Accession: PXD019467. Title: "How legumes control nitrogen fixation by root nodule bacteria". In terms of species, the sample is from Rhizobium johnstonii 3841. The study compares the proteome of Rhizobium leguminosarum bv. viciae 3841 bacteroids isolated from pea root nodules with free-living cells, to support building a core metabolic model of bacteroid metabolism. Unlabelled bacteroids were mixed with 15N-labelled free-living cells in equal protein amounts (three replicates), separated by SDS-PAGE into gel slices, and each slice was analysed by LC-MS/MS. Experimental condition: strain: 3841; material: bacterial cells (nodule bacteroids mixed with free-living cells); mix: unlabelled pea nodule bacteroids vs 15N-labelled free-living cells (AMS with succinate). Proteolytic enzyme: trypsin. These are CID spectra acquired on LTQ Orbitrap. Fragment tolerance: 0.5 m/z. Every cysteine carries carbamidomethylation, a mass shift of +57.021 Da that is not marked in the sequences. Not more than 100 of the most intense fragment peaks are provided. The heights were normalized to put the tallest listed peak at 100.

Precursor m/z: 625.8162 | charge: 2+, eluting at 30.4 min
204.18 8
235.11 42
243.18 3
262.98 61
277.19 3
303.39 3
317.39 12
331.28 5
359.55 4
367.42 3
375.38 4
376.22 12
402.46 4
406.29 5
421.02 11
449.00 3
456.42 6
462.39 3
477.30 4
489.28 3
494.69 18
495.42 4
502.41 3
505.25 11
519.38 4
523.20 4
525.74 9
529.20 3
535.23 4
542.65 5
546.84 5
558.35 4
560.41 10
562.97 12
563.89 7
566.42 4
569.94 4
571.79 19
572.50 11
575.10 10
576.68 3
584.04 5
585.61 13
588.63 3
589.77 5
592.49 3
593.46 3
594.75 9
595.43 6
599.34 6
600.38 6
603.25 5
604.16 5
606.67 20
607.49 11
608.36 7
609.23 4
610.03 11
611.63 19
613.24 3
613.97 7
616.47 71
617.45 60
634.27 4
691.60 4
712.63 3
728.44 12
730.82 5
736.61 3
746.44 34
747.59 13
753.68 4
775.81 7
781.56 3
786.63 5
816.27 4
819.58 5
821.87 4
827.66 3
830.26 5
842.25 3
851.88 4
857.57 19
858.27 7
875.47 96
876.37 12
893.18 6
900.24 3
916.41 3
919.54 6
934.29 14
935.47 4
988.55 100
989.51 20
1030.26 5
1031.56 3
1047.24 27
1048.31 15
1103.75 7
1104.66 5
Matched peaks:
ion	m/z
y2	204.18
y3	317.39
y5	560.41
y7	746.44
y8	875.47
y9	988.55
y9²⁺	494.69
b2	262.98
b3	376.22
b4	505.25
b5	634.27
b8	934.29
y6-H2O	599.34
y7-H2O	728.44
b8-H2O	916.41
a2	235.11
a4	477.30
y7 M+1	747.59
y8 M+1	876.37
b8 M+1	935.47
y9 M+1	989.51
Ranked matches:
* VYIEEGQDIGK, probability 99%
Modifications: none
Bond coverage: 7 of 10
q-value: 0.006
Species: Rhizobium johnstonii
Measured neutral mass: 1249.618 Da